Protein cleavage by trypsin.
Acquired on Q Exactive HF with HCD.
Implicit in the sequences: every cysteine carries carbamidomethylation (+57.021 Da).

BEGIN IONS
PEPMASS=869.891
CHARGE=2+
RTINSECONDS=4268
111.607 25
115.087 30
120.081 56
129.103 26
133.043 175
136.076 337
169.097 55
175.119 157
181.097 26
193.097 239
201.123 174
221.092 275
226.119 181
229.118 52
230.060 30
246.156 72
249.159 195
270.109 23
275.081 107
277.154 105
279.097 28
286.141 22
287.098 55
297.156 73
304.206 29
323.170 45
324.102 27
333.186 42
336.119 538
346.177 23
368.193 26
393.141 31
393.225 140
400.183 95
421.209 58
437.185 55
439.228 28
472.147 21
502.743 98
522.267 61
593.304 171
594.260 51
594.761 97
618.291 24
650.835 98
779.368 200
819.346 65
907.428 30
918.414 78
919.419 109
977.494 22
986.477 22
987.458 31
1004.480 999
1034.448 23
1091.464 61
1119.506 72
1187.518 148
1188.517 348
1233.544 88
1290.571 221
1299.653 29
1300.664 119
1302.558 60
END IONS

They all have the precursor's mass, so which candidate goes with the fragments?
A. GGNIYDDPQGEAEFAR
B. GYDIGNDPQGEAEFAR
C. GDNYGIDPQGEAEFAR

B = GYDIGNDPQGEAEFAR. Ion types: b and y; matched: 10 for A, 14 for B and 11 for C.

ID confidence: 99%
Identified fragments:
- 120.081: immonium F
- 136.076: immonium Y
- 175.119: y1
- 193.097: a2
- 201.123: internal DI-CO
- 221.092: b2
- 226.119: internal PQ
- 229.118: internal DI
- 246.156: y2
- 279.097: internal YD
- 286.141: internal DIG
- 287.098: internal GND
- 336.119: b3
- 393.225: y3
- 400.183: internal DIGN
- 502.743: y9^2+
- 522.267: y4
- 593.304: y5
- 779.368: y7
- 907.428: y8
- 986.477: y9-H2O
- 987.458: y9-NH3
- 1004.480: y9
- 1119.506: y10
- 1233.544: y11
- 1290.571: y12